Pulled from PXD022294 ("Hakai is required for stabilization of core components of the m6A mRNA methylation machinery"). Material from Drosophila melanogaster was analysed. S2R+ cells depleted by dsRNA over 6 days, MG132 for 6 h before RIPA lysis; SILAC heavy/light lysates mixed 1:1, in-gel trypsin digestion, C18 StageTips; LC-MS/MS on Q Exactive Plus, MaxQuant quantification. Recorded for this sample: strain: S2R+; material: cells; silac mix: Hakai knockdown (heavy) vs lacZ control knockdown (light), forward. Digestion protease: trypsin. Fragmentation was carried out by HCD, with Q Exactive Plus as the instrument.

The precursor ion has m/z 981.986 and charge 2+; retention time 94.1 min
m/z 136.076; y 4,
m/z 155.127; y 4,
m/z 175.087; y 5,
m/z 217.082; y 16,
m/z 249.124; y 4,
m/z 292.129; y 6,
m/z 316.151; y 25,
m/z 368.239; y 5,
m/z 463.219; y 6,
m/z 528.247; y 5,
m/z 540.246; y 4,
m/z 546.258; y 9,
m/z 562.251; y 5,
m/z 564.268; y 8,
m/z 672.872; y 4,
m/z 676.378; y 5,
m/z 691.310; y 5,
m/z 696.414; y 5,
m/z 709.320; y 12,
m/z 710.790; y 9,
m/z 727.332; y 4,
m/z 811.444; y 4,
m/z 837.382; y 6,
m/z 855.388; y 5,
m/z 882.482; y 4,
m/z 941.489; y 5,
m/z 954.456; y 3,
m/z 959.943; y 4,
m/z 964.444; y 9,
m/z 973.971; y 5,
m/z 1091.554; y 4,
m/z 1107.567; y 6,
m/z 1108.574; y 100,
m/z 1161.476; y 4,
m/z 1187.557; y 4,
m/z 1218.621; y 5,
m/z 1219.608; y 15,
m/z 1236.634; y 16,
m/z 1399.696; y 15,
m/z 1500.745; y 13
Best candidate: SEVFTYQPEADNTLNVK[Label:13C(6)15N(2)]
Assignment confidence: 99%
Also possible: none
PTMs: a heavy SILAC label on K17
Intensity explained: 79%
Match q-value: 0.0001
Observed mass: 1961.957 Da
Order not fixed by the main ion series: S1-E2, P8-E9, N12-L14, N15-V16
What each peak is: 155.13 = y1, 368.24 = y3, 696.41 = y6, 811.44 = y7, 882.48 = y8, 1108.57 = y10, 1236.63 = y11, 1399.70 = y12, 1500.75 = y13, 217.08 = b2, 316.15 = b3, 463.22 = b4, 564.27 = b5, 727.33 = b6, 855.39 = b7, 1091.55 = y10-17, 1218.62 = y11-18, 1219.61 = y11-17, 546.26 = b5-18, 709.32 = b6-18, 837.38 = b7-18, 249.12 = internal FT, 292.13 = internal YQ, 540.25 = internal FTYQ, 136.08 = Y immonium